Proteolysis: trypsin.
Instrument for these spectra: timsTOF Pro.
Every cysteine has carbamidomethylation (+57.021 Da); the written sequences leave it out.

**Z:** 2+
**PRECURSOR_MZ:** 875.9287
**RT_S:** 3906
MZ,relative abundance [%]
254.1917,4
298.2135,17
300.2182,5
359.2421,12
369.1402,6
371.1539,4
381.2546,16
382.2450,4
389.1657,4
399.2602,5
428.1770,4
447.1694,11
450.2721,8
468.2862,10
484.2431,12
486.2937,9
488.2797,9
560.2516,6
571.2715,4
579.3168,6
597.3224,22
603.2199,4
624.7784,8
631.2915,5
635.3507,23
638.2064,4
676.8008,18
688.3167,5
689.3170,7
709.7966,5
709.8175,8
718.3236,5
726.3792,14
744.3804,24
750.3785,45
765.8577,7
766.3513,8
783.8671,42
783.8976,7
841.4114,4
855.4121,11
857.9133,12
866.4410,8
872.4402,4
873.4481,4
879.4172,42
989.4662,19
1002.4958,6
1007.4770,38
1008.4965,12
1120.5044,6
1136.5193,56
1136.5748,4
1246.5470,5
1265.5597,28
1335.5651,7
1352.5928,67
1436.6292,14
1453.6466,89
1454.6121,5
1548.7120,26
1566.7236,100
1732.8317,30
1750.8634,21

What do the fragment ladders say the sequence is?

A precursor at m/z 875.9287 with charge 2+ means a neutral mass of 1749.843 Da.

y ladder, starting at 19.018 for water plus a proton, read from the C-terminus:
y? 359.2421: +340.2243 = an unassigned stretch
y? 488.2797: +129.0376 = E
y? 635.3507: +147.0710 = F
y? 750.3785: +115.0278 = D
y? 879.4172: +129.0387 = E
y? 1007.4770: +128.0598 = Q
y? 1136.5193: +129.0423 = E
y? 1265.5597: +129.0404 = E
y? 1352.5928: +87.0331 = S
y? 1453.6466: +101.0538 = T
y? 1566.7236: +113.0770 = L/I
How far from the last y ion to MH+? 184.13 = tentatively A + L/I, order unknown

Take a proton (1.007) as the start and read the b series from the N-terminus:
b? 298.2135: +297.2062 = an unassigned stretch
b? 399.2602: +101.0467 = T
b? 486.2937: +87.0335 = S
b? 744.3804: +258.0867 = possibly E + E
b? 872.4402: +128.0598 = Q

Putting the steps together: <gap 184.13>LTSEEQEDFE<gap 340.2243>. This is not a full sequence. L is written for L/I.

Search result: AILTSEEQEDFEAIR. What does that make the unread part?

AI accounts for the 184.13 gap (calc. 184.121).
AIR accounts for the 340.2243 gap (calc. 340.222).
Whole peptide: calculated 1749.842 Da, measured 1749.843.

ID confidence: very high
Annotation:
| m/z | ion |
|---|---|
| 298.21 | b3+ |
| 359.24 | y3+ |
| 381.25 | b4-H2O+ |
| 399.26 | b4+ |
| 447.17 | TSEE internal |
| 468.29 | b5-H2O+ |
| 486.29 | b5+ |
| 488.28 | y4+ |
| 560.25 | y9-NH3++ |
| 597.32 | b6-H2O+ |
| 624.78 | y10-NH3++ |
| 635.35 | y5+ |
| 676.80 | y11++ |
| 718.32 | y12-H2O++ |
| 744.38 | b7+ |
| 750.38 | y6+ |
| 783.87 | y13++ |
| 855.41 | b8-NH3+ |
| 872.44 | b8+ |
| 873.45 | b8+ isotope |
| 879.42 | y7+ |
| 989.47 | y8-H2O+ |
| 1007.48 | y8+ |
| 1136.52 | y9+ |
| 1246.55 | b11-NH3+ |
| 1265.56 | y10+ |
| 1335.57 | y11-NH3+ |
| 1352.59 | y11+ |
| 1436.63 | y12-NH3+ |
| 1453.65 | y12+ |
| 1548.71 | y13-H2O+ |
| 1566.72 | y13+ |